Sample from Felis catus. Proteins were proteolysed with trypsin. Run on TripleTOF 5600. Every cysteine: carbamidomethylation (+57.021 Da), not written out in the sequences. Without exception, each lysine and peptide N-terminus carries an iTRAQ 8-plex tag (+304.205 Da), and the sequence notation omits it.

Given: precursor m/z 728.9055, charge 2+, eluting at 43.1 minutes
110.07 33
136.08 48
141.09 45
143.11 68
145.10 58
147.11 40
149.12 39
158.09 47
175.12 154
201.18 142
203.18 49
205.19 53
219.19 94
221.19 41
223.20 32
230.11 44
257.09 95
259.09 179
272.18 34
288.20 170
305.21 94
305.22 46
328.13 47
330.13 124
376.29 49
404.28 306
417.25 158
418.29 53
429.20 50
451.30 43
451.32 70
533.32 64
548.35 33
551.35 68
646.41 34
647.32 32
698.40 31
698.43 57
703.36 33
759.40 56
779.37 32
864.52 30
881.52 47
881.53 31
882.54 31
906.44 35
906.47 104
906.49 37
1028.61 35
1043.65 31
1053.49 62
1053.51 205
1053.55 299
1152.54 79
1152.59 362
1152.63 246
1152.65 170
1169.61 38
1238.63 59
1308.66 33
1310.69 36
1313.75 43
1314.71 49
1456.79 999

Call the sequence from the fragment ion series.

At charge 2+, a precursor m/z of 728.9055 gives a neutral mass of 1455.796 Da.

y ladder (C-terminus first), start = water + proton (19.018):
y1 175.12: +156.10 = R
y2 288.20: +113.08 = L/I
y3 417.25: +129.05 = E
y(n) 759.40: +342.15 = residues left unassigned
y(n) 906.47: +147.07 = F
y(n) 1053.55: +147.08 = F
Mass difference, last y ion to MH+: 403.25 = V with the terminal +304.21

The b series is read from the N-terminus and starts from a proton (1.007):
b1 404.28: +403.27 = V with the terminal +304.21
b2 551.35: +147.07 = F
b3 698.43: +147.08 = F

Together the steps give VFF{342.15}ELR, with each open stretch written as its mass. Each L may be isoleucine.

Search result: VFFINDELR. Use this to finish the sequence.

Gap 342.15 -> IND (342.154)
Whole peptide: calculated 1455.803 Da, measured 1455.796.

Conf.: 99%
Assignments: 175.12 -> y1, 288.20 -> y2, 417.25 -> y3, 759.40 -> y6, 906.47 -> y7, 1053.55 -> y8, 404.28 -> b1, 551.35 -> b2, 698.43 -> b3, 1169.61 -> b7, 158.09 -> y1-NH3, 1152.59 -> b7-NH3, 376.29 -> a1